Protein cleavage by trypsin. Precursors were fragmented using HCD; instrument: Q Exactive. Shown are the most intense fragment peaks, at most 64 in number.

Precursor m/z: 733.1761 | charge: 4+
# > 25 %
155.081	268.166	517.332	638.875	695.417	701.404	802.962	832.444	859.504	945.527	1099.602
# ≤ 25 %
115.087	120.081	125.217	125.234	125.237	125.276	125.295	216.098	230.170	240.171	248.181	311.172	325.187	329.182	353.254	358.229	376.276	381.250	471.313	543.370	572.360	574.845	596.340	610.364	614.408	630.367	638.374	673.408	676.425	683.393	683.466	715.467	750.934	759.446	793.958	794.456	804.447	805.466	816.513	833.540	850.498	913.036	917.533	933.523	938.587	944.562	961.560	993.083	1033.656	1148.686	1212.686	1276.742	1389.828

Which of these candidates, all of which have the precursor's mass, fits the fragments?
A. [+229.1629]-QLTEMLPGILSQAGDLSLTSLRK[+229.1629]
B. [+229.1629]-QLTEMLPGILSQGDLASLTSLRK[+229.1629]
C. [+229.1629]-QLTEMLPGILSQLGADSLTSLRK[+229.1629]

The peptide is [+229.1629]-QLTEMLPGILSQLGADSLTSLRK[+229.1629] (C).

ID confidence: 99%
Labelled peaks: internal PG = 155.081, internal SQ = 216.098, whole tag = 230.170, internal LPG = 268.166, internal LSQ-H2O = 311.172, internal LSQ = 329.182, b1 = 358.229, y1 = 376.276, internal LPGI = 381.250, b2 = 471.313, y7²⁺ = 517.332, b3 = 572.360, y8²⁺ = 574.845, internal PGILSQ = 596.340, y9²⁺ = 610.364, y10-NH3²⁺ = 630.367, y10²⁺ = 638.875, a4 = 673.408, b4-H2O = 683.393, y11²⁺ = 695.417, b4 = 701.404, y4-NH3 = 715.467, y12-NH3²⁺ = 750.934, y12²⁺ = 759.446, y13-H2O²⁺ = 793.958, y13-NH3²⁺ = 794.456, y13²⁺ = 802.962, a5 = 804.447, y5-NH3 = 816.513, b5 = 832.444, y5 = 833.540, y14-H2O²⁺ = 850.498, y14²⁺ = 859.504, a6 = 917.533, y16²⁺ = 944.562, b6 = 945.527, y17²⁺ = 993.083, y7 = 1033.656, b8 = 1099.602, y8 = 1148.686, b9 = 1212.686, y10 = 1276.742, y11 = 1389.828